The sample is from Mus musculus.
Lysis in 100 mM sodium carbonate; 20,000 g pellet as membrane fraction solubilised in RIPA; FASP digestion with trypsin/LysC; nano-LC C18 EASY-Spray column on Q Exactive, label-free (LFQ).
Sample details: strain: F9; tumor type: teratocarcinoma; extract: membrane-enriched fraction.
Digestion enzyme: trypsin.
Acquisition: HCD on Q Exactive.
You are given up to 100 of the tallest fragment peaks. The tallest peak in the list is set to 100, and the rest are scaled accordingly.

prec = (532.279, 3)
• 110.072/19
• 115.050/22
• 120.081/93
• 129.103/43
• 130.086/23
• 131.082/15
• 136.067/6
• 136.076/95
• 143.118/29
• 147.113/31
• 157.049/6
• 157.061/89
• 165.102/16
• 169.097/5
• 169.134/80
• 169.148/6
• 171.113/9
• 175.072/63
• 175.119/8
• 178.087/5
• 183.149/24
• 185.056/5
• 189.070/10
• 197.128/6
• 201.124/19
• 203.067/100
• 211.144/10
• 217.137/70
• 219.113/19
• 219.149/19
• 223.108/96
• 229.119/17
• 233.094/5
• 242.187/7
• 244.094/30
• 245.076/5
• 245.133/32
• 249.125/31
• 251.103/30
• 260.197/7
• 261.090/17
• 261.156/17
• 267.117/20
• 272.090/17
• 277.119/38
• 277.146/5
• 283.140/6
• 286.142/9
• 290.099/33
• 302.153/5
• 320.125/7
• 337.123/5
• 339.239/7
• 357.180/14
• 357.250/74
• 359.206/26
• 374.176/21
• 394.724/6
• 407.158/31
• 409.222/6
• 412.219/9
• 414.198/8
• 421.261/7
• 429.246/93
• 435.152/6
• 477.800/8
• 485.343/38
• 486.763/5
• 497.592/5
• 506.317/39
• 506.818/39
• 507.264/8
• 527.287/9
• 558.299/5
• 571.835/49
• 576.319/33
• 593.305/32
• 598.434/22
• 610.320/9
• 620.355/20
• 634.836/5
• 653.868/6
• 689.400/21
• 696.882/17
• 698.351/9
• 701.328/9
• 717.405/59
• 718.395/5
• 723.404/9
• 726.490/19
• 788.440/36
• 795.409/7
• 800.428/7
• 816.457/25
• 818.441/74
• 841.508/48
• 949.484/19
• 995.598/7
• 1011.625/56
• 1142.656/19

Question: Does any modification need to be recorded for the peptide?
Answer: No, nothing to report.

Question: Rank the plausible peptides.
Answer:
  SDSYMGLDQIKPLK (confidence 99%)

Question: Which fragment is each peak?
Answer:
y1+ 147.113
y2+ 260.197
y3+ 357.250
y4+ 485.343
y5+ 598.434
y6+ 726.490
y7+ 841.508
y7++ 421.261
y8++ 477.800
y9+ 1011.625
y9++ 506.317
y10+ 1142.656
y10++ 571.835
y12++ 696.882
b2+ 203.067
b3+ 290.099
y1-H2O+ 129.103
y1-NH3+ 130.086
y2-H2O+ 242.187
y3-H2O+ 339.239
b2-H2O+ 185.056
b3-H2O+ 272.090
b4-H2O+ 435.152
a2+ 175.072
int(GLD) 286.142
int(MGL) 302.153
int(LDQ) 357.180
int(GLDQ) 414.198
imm Y 136.076
y9++ 13C 506.818
Apparently also in the isolation window: FEAPLFNAR [z=2] - y1+ 175.119, b2+ 277.119, y4+ 507.264, y5+ 620.355, y6+ 717.405, y7+ 788.440